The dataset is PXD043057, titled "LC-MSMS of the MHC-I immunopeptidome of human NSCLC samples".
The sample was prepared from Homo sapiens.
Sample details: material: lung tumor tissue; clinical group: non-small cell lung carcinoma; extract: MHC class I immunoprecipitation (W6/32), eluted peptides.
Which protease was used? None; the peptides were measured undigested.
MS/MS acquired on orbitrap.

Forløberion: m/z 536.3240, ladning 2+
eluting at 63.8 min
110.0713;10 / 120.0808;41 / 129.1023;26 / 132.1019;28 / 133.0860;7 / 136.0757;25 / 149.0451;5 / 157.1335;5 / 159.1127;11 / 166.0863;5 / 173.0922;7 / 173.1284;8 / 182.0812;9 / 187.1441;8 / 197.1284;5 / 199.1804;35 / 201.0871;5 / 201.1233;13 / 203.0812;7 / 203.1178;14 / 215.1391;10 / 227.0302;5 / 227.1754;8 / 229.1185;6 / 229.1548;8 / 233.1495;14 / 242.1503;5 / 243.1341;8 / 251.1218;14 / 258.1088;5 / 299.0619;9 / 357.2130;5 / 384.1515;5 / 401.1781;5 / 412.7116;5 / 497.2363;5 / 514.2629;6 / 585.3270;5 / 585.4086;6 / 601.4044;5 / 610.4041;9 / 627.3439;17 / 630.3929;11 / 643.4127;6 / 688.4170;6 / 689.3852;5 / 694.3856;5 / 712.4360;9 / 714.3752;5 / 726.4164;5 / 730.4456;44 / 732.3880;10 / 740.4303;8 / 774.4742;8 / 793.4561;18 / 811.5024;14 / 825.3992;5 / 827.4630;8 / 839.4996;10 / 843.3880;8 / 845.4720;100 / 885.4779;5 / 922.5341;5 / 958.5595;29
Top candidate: LLDERLVTL
Confidence in the match: 0.99
Other candidates: none
Modifications: none
Bond coverage: 8 of 8
Protein's organism: Homo sapiens
Observed mass: 1070.633 Da
Labelled peaks: 845.4720 is y7, 730.4456 is y6, 199.1804 is a2, 958.5595 is y8, 132.1019 is y1, 627.3439 is b5, 233.1495 is y2, 811.5024 is a7, 201.1233 is int. VT, 839.4996 is b7, 215.1391 is y2-H2O, 712.4360 is y6-H2O, 740.4303 is b6, 227.1754 is b2, 827.4630 is y7-H2O, 173.1284 is int. VT-CO, 514.2629 is int. LDER, 229.1185 is int. LD, 922.5341 is b8-H2O, 601.4044 is y5, 401.1781 is int. DER, 357.2130 is y6-NH3(2+)